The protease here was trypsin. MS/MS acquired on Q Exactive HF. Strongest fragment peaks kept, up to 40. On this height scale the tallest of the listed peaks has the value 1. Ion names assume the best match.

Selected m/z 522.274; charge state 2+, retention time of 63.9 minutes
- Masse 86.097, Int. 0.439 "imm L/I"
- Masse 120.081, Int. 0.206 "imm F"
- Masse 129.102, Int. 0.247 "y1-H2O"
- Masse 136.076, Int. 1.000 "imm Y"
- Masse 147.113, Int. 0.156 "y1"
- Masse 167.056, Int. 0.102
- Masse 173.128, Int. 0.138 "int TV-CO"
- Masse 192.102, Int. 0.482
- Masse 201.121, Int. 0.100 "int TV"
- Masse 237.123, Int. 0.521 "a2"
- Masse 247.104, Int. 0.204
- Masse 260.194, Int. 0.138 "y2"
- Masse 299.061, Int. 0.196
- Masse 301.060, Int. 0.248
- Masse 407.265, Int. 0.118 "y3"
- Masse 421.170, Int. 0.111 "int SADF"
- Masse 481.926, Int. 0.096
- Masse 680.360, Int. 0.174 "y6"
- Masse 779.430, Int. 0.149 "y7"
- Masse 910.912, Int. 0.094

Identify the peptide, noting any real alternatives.
YTVSADFLK (confident)

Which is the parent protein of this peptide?
Polysaccharide transporter (SP_0356, A0A0H2UNM3, Streptococcus pneumoniae), residues 317 to 325.

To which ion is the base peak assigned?
Assignment for m/z 136.076: imm Y, i.e. the immonium ion of tyrosine.

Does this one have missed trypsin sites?
No missed sites.

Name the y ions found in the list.
y1, y2, y3, y6 and y7.